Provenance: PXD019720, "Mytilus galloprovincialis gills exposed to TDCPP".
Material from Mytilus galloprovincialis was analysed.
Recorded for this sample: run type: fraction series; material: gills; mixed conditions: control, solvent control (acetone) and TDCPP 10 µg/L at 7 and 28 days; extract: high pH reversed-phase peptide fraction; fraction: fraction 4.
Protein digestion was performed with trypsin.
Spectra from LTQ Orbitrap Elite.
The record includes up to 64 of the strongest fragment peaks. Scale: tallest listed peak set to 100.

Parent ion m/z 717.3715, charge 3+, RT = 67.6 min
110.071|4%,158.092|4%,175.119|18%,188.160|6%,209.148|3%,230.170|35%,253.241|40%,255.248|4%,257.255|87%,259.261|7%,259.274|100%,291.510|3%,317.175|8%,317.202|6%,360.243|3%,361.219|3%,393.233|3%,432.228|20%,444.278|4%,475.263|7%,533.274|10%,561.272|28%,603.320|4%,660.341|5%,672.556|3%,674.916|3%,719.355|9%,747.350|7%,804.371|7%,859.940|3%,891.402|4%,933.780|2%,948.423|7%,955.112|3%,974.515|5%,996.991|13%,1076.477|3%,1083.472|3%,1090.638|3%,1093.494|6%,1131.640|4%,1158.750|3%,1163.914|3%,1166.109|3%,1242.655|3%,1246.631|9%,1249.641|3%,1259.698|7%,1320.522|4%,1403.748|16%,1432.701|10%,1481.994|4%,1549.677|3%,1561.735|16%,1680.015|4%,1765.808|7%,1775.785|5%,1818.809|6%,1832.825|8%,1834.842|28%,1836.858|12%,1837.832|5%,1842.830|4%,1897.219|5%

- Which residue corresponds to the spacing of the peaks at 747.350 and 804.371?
  The difference is 57.021, which corresponds to glycine (G), residue mass 57.021.

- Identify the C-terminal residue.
  Arginine, written R.

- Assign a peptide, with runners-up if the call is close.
  [+229.1629]-SDEWGSGAGK[+229.1629]GGGAGGSVR, probability 99%

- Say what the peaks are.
  * 158.092 = y1-NH3+
* 175.119 = y1+
* 230.170 = cleaved tag
* 317.202 = b1+
* 361.219 = y3+
* 432.228 = b2+
* 475.263 = y5+
* 533.274 = a3+
* 561.272 = b3+
* 603.320 = y7+
* 660.341 = y8+
* 719.355 = a4+
* 747.350 = b4+
* 804.371 = b5+
* 859.940 = y17++
* 891.402 = b6+
* 948.423 = b7+
* 1076.477 = b9+
* 1131.640 = y11+
* 1259.698 = y13+
* 1403.748 = y15+

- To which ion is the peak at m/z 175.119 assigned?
  m/z 175.119 represents y1+, namely the last residue (R), charge 1+.